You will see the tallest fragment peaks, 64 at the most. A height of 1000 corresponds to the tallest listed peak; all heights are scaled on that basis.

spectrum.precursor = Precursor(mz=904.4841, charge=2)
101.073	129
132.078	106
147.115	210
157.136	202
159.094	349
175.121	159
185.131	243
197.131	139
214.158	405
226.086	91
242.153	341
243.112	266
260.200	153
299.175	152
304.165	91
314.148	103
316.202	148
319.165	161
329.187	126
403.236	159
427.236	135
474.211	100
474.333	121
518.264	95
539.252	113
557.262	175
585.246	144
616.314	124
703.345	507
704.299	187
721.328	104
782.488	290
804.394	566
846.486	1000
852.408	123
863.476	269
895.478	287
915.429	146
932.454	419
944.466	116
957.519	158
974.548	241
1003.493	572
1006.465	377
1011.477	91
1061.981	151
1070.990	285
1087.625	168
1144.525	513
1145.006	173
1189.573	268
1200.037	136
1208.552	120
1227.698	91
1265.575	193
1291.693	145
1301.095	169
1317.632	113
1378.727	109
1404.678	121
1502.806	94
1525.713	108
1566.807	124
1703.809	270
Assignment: QLSTSGM[Oxidation]IQPM[Oxidation]QTLIK (confidence 99%)
Mods: oxidation on M7 and oxidation on M11
Order not shown by the fragments: Q1-L2, G6-M7, P10-Q12, T13-L14
Fragment annotation:
- a1, 101.073
- y1, 147.115
- a2, 214.158
- b2, 242.153
- y2, 260.200
- b3, 329.187
- internal PM[Oxidation]QT, 474.211
- y4, 474.333
- b6-17, 557.262
- b7-17, 704.299
- b7, 721.328
- y7-64, 782.488
- y7, 846.486
- p-18^2, 895.478
- b9-18, 944.466
- y8-17, 957.519
- y8, 974.548
- y9, 1087.625
- y11-64, 1227.698
- y11, 1291.693
- y12, 1378.727
- y14-64, 1502.806
- y14, 1566.807
Probable co-eluting peptide: IANQFEGGGHPMASGAWAQTGQDVER (3+, m/z 905.43): y1 175.121, b2 185.131, b3 299.175, y2 304.165, y3 403.236, b4 427.236, y4 518.264, y6 703.345, y7 804.394, y8 932.454, y9 1003.493, b10 1011.477, y10 1189.573, y12 1317.632, b16 1525.713, y16 1703.809

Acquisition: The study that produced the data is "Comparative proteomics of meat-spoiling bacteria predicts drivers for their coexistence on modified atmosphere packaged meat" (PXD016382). The sample: material: bacterial cells; medium: meat simulation medium; time: exponential growth phase. The protein sample was treated with trypsin for digestion. MS instrument: Q Exactive HF-X | fragmentation: HCD.